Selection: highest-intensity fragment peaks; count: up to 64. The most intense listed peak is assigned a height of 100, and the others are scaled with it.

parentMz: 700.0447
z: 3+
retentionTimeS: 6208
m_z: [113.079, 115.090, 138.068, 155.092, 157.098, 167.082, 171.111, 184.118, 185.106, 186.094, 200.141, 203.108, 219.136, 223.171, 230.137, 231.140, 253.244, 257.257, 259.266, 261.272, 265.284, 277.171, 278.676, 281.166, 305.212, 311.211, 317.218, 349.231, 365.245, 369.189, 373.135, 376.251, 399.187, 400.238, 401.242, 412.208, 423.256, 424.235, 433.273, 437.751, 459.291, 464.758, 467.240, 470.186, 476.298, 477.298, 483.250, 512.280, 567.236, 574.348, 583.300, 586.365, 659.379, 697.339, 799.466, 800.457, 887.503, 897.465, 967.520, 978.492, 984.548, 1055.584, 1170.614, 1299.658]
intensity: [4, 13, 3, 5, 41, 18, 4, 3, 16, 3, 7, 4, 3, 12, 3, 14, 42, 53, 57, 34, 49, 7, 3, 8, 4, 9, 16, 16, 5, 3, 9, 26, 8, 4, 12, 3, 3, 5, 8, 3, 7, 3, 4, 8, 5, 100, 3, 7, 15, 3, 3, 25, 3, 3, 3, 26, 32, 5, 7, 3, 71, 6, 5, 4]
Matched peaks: 586.37 -> y5, 800.46 -> y7, 887.50 -> y8, 984.55 -> y9, 1055.58 -> y10, 1170.61 -> y11, 1299.66 -> y12, 376.25 -> b1, 477.30 -> b2, 574.35 -> b3, 799.47 -> b5, 967.52 -> y9-NH3, 459.29 -> b2-H2O, 373.14 -> int. QED, 399.19 -> int. PSVD, 470.19 -> int. PQED, 305.21 -> whole tag
Likeliest peptide: [+304.2071]-ATPPQEDAPSVDIANIR
Match confidence: secure, 99%
Other possibilities: nothing close
Mods: a TMTpro tag on the N-terminus
Formula: C84[13C]7H149N23[15N]2O31
Theoretical neutral mass: 2097.1027 Da
Mass error: +4.6 ppm
Bond coverage: 10 of 16
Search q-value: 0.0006
Residues whose order the peaks leave open: P4-Q5, V11-D12, I13-R17

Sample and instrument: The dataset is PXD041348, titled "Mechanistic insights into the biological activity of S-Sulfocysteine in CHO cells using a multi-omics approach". organism=Cricetulus griseus. The peptides result from digestion with trypsin. For these measurements the instrument was timsTOF Pro.